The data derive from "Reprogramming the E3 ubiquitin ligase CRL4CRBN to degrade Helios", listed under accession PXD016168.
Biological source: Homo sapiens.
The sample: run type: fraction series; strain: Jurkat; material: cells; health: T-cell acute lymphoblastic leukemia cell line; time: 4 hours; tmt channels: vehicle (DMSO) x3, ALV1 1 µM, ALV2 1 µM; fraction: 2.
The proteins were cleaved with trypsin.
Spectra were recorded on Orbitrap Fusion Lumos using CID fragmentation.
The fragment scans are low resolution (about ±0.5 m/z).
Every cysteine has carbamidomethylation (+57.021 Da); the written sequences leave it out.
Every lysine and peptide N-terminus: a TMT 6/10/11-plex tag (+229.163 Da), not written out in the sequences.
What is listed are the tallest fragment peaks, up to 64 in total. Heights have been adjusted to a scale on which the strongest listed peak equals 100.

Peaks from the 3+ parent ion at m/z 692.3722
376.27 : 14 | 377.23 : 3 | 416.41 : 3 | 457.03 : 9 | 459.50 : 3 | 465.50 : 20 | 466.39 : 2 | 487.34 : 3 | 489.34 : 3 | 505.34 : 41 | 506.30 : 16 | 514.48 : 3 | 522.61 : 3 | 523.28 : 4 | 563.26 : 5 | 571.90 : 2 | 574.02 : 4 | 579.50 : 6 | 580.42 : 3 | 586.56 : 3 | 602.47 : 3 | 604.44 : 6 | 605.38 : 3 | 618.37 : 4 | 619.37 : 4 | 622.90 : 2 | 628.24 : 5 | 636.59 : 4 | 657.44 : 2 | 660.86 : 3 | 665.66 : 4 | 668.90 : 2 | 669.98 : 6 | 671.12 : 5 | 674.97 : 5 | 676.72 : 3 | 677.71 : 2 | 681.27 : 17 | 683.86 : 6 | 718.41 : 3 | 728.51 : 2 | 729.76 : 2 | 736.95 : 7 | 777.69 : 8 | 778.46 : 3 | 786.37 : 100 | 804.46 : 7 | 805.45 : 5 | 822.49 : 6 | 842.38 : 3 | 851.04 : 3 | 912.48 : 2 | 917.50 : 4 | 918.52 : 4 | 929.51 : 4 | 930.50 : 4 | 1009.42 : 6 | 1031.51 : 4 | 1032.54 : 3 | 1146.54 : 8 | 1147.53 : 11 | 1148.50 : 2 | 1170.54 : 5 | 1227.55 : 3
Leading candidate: M[+15.9949]QLWLNDPNNVEK
Certainty: 99%
PTMs: oxidation on M1 | Theoretical neutral mass: 2074.0923 Da | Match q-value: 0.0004 | Source protein: Homeobox protein cut-like 1 (CUX1, P39880) | Residues: 1185-1197 | Protein's organism: Homo sapiens
Annotated peaks: 376.27 (y1); 457.03 (y6-NH3^2); 465.50 (y6^2); 505.34 (y2); 506.30 (y2 M+1); 604.44 (y3); 618.37 (b3); 718.41 (y4); 786.37 (y11^2 or b11^2); 804.46 (b4); 917.50 (b5); 929.51 (y6); 1031.51 (b6); 1146.54 (b7)